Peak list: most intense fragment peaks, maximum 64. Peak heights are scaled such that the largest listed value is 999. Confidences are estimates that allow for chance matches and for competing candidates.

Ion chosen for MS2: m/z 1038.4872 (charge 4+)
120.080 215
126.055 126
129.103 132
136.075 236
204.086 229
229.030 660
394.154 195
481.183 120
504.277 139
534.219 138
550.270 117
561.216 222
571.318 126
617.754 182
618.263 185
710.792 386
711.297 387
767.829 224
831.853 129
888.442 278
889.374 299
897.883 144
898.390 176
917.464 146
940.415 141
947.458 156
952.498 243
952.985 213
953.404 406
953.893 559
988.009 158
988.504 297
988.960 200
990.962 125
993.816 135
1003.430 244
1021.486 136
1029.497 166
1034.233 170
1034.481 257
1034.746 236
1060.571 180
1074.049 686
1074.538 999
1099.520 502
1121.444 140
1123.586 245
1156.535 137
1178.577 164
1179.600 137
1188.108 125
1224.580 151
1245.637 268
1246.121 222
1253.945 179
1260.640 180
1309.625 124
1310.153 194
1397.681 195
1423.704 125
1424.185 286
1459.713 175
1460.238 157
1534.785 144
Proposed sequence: C[Pyro-carbamidomethyl]IHSGTDETHLADLEDQVATAAAQVHHAELQISDIESR (40%)
Assigned peaks: b3 (394.154) | b4 (481.183) | y4 (504.277) | b10 2+ (561.216) | b11 2+ (617.754) | b13 2+ (710.792) | b13 2+ 13C (711.297) | b15 2+ (831.853) | b16 2+ (889.374) | y17 2+ (952.498) | b17 2+ (953.404) | y18 2+ (988.009) | y18 2+ 13C (988.504) | precursor-NH3 4+ (1034.233) | precursor-NH3 4+ 13C (1034.481) | y9 (1060.571) | y20 2+ (1074.049) | b10 (1121.444) | y21 2+ (1123.586) | y11 (1260.640) | y24 2+ (1309.625) | y12 (1397.681) | y26 2+ (1423.704) | y13 (1534.785)

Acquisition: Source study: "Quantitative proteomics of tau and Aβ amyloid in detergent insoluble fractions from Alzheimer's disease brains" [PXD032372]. Source species: Homo sapiens. Sample details: material: frontal cortex; clinical group: Alzheimer's disease. The protease used was trypsin. Instrument: Orbitrap Eclipse (fragmentation by HCD).